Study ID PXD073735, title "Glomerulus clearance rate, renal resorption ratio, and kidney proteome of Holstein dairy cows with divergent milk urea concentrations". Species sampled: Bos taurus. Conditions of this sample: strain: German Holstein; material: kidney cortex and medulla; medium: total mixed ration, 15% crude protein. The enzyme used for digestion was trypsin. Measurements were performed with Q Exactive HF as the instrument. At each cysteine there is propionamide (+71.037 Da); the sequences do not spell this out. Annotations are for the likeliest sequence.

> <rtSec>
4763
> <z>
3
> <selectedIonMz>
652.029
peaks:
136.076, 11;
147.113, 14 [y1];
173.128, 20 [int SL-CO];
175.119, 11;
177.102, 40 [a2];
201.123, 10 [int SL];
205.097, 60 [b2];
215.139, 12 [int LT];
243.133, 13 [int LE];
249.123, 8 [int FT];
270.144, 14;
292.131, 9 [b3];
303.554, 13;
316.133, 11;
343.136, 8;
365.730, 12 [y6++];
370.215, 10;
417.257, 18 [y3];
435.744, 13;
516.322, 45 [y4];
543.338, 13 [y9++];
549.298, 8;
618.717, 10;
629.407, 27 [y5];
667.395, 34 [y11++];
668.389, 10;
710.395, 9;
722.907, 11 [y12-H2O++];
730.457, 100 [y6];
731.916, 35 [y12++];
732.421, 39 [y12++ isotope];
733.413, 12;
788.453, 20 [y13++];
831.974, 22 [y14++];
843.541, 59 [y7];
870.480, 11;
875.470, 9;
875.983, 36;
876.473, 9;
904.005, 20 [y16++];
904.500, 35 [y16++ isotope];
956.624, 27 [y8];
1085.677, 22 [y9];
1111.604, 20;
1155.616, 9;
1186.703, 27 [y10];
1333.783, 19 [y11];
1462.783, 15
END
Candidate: FGSSLEFTELLTLVNRK [near certain, 99%]
Modified residues: none | Chemical formula: C89H144N22O27 | Matched intensity: 76% | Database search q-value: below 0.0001 | Protein: Caspase-6 (CASP6, Q3T0P5) | Taxon: Bos taurus